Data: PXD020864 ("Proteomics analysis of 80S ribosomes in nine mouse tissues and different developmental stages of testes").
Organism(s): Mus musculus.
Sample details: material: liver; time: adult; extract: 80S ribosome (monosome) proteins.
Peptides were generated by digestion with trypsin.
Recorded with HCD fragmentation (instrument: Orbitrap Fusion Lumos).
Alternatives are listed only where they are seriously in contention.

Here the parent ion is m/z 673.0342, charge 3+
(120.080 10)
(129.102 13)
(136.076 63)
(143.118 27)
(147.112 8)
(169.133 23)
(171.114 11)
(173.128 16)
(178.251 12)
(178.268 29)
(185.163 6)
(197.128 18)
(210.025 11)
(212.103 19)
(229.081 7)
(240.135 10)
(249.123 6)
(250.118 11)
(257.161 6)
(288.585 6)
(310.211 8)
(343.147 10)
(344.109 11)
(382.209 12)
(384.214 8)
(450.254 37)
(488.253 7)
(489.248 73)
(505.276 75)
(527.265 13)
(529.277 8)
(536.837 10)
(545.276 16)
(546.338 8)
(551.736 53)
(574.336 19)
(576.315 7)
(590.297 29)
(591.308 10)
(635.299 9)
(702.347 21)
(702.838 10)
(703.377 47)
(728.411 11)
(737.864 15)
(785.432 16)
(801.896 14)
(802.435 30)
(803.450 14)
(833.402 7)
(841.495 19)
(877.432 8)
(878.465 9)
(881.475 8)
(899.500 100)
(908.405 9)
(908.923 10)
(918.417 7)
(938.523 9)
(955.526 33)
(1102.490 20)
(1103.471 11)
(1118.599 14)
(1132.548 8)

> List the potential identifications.
GIQKFPGINYPVLTPNMK (0.99)

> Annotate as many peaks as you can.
{"120.080": "imm(F)", "129.102": "y1-18", "136.076": "imm(Y)", "143.118": "a2", "147.112": "y1", "169.133": "internal PV-28", "171.114": "b2", "197.128": "internal PV", "212.103": "internal PN", "257.161": "internal QK", "310.211": "internal PVL", "382.209": "internal PGIN", "450.254": "y8(2+)", "488.253": "internal INYP", "489.248": "y4", "546.338": "a5", "574.336": "b5", "590.297": "y5", "703.377": "y6", "728.411": "b7", "785.432": "y7-17", "802.435": "y7", "841.495": "b8", "881.475": "y8-18", "899.500": "y8", "938.523": "b9-17", "955.526": "b9", "1118.599": "b10"}

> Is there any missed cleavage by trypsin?
Cleavage did not occur after K4; the total is 1.

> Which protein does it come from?
Hydroxymethylglutaryl-CoA lyase, mitochondrial (Hmgcl, P38060), residues 94 to 111.